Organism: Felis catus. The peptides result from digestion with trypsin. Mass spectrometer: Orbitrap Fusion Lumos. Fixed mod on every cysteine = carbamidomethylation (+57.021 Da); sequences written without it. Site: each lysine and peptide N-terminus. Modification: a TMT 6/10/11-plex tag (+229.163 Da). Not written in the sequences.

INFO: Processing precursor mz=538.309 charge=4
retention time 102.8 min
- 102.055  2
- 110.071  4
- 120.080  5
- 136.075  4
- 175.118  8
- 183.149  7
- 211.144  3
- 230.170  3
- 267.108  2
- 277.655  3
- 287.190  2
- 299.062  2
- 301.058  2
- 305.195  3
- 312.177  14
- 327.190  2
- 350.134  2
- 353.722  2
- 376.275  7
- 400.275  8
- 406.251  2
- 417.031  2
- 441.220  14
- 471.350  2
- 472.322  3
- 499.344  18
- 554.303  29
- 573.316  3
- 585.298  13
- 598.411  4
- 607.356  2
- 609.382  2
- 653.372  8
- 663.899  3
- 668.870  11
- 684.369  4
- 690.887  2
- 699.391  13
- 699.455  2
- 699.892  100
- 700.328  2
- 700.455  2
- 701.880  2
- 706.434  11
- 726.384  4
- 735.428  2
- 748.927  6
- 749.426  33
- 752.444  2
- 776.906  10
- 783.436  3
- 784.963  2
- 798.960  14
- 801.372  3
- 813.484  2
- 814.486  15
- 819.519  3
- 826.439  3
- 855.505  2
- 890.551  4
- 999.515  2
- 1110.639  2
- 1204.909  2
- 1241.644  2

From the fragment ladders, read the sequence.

Precursor: m/z 538.309; charge: 4+; neutral mass: 2149.207 Da.

Start at 19.018 (water plus a proton) and follow the y series from the C-terminus:
y1 175.118: +156.100 = R
y2 312.177: +137.059 = H
y3 441.220: +129.043 = E
y4 554.303: +113.083 = L/I
y5 653.372: +99.069 = V
y6 752.444: +99.072 = V
Last y -> MH+ (whole peptide): 1397.77 = an unread stretch

b series, read from the N-terminus, starting from a proton (1.007):
b1 287.190: +286.183 = G with the terminal +229.16
b2 400.275: +113.085 = L/I
b3 499.344: +99.069 = V
b4 598.411: +99.067 = V
b5 699.455: +101.044 = T
b6 814.486: +115.031 = D

Joining the ladders at b 814.486 and y 752.444: 584.29 = an unread stretch

Reading, N- to C-terminus: GLVVTD<gap 584.29>VVLEHR (unresolved stretches are given as masses). L stands for leucine or isoleucine, which have the same mass.

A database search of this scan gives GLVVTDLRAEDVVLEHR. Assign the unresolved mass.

- LRAED: calculated 584.292, observed 584.29
Calculated mass 2149.206 Da; observed 2149.207 Da.

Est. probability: 99%
Ions assigned: immonium E = 102.055; immonium H = 110.071; y1+ = 175.118; cleaved tag = 230.170; int EH = 267.108; y4++ = 277.655; b1+ = 287.190; y2+ = 312.177; y5++ = 327.190; b2+ = 400.275; y3+ = 441.220; a3+ = 471.350; b3+ = 499.344; y4+ = 554.303; b4+ = 598.411; y5+ = 653.372; y11++ = 668.870; b11-H2O++ = 690.887; b5+ = 699.455; b11++ = 699.892; y12++ = 726.384; b12++ = 749.426; y6+ = 752.444; y13++ = 776.906; b13++ = 798.960; b6+ = 814.486; y14++ = 826.439; b14++ = 855.505